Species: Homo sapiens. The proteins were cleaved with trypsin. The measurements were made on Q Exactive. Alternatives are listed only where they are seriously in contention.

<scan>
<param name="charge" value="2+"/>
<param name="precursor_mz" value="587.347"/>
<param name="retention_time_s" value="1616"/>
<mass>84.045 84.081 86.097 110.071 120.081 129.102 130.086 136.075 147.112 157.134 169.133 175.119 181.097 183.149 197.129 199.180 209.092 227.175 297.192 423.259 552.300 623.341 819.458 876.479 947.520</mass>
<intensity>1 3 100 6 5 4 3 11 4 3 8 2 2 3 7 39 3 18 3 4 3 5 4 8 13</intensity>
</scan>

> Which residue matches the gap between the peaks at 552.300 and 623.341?
Gap of 71.041 observed, consistent with residue mass 71.037 for alanine (A).

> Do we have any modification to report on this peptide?
Nope.

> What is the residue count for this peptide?
The peptide is 11 residues long.

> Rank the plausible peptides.
  LLAGPVAEYLK - 0.99

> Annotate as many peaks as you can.
ion	m/z
y1	147.112
y3	423.259
y4	552.300
y5	623.341
y7	819.458
y8	876.479
y9	947.520
b2	227.175
y1-H2O	129.102
y1-NH3	130.086
a2	199.180
PV-CO internal	169.133
PV internal	197.129
imm. E-H2O	84.045
imm. K-NH3	84.081
imm. L/I	86.097
imm. Y	136.075

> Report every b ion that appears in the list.
b2.

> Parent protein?
Adenylyl cyclase-associated protein 1 (CAP1, Q01518), residues 50 to 60.